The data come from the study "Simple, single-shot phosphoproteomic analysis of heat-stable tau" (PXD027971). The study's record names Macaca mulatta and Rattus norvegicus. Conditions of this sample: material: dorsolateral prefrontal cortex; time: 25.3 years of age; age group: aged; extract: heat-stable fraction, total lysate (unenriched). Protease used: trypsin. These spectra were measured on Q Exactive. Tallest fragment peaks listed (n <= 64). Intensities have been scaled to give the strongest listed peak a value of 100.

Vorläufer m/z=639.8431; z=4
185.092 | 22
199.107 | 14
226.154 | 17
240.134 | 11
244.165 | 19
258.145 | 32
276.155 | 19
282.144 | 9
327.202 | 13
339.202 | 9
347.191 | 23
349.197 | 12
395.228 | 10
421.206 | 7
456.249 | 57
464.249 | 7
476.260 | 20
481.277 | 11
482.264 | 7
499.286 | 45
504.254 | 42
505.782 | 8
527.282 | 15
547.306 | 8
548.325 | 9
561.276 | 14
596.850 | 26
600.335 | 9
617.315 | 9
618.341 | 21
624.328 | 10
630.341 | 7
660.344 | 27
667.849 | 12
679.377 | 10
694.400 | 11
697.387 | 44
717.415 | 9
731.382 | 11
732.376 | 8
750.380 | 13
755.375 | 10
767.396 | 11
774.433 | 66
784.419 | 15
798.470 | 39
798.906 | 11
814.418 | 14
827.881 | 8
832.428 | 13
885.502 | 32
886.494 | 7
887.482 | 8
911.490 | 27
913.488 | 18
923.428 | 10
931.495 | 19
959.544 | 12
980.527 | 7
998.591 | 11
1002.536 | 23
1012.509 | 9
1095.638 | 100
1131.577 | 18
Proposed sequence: TGVPTKAEPMPKPPPETTPTPGTPK - 0.90
PTMs: none; Formula: C114H186N28O36S; Calculated monoisotopic mass: 2555.3305 Da; Precursor mass error: +5.0 ppm; Share of listed intensity explained: 32%; Bond coverage: 9 of 24
What each peak is:
185.092 | 22 (?)
199.107 | 14 (?)
226.154 | 17 (y2-H2O)
240.134 | 11 (b3-H2O)
244.165 | 19 (y2)
258.145 | 32 (b3)
276.155 | 19 (?)
282.144 | 9 (?)
327.202 | 13 (y3-H2O)
339.202 | 9 (?)
347.191 | 23 (?)
349.197 | 12 (y7++)
395.228 | 10 (?)
421.206 | 7 (internal-PPPE)
456.249 | 57 (b5)
464.249 | 7 (?)
476.260 | 20 (?)
481.277 | 11 (y5-H2O)
482.264 | 7 (y5-NH3)
499.286 | 45 (y5)
504.254 | 42 (?)
505.782 | 8 (?)
527.282 | 15 (internal-PTKAE)
547.306 | 8 (?)
548.325 | 9 (?)
561.276 | 14 (?)
596.850 | 26 (?)
600.335 | 9 (y6)
617.315 | 9 (?)
618.341 | 21 (?)
624.328 | 10 (?)
630.341 | 7 (?)
660.344 | 27 (y13++)
667.849 | 12 (?)
679.377 | 10 (y7-H2O)
694.400 | 11 (?)
697.387 | 44 (y7)
717.415 | 9 (?)
731.382 | 11 (?)
732.376 | 8 (?)
750.380 | 13 (?)
755.375 | 10 (?)
767.396 | 11 (b8-NH3)
774.433 | 66 (?)
784.419 | 15 (b8)
798.470 | 39 (?)
798.906 | 11 (?)
814.418 | 14 (?)
827.881 | 8 (?)
832.428 | 13 (?)
885.502 | 32 (?)
886.494 | 7 (?)
887.482 | 8 (?)
911.490 | 27 (?)
913.488 | 18 (?)
923.428 | 10 (?)
931.495 | 19 (?)
959.544 | 12 (?)
980.527 | 7 (?)
998.591 | 11 (?)
1002.536 | 23 (?)
1012.509 | 9 (b10)
1095.638 | 100 (?)
1131.577 | 18 (?)